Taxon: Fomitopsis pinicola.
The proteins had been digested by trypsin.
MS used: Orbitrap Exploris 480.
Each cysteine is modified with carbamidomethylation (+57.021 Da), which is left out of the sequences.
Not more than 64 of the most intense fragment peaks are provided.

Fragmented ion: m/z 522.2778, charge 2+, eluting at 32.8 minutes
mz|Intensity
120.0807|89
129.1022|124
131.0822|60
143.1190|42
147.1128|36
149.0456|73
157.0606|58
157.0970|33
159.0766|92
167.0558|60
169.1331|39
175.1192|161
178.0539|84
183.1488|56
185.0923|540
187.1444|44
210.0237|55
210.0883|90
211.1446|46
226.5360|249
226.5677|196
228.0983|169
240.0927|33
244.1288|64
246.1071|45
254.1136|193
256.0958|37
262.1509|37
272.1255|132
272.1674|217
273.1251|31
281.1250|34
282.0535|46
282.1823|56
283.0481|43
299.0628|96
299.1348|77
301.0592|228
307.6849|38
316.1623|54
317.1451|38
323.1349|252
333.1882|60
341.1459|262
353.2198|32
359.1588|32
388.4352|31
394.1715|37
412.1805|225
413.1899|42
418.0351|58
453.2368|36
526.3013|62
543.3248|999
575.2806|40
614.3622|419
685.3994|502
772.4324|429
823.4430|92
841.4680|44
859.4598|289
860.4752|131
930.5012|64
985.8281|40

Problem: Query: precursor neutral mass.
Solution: Evaluating 2 × (m/z − 1.00728) gives 1042.541 Da.

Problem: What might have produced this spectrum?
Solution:
1) [+42.0106]-AASSAAPIASR | almost certain

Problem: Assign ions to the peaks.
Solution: 175.12: y1 +R, 262.15: y2 +S, 333.19: y3 +A, 543.32: y5 +PI, 272.17: y5++, 614.36: y6 +A, 307.68: y6++, 685.40: y7 +A, 772.43: y8 +S, 859.46: y9 +S, 930.50: y10 +A, 185.09: b2 +[+42.0106]-AA, 272.13: b3 +S, 359.16: b4 +S, 316.16: y3-NH3, 526.30: y5-NH3, 254.11: b3-H2O, 341.15: b4-H2O, 412.18: b5-H2O, 157.10: a2, 244.13: a3, 131.08: internal AS-CO, 159.08: internal AS, 183.15: internal PI-CO, 211.14: internal PI, 228.10: internal ASS-H2O, 246.11: internal ASS, 282.18: internal API, 317.15: internal ASSA, 353.22: internal AAPI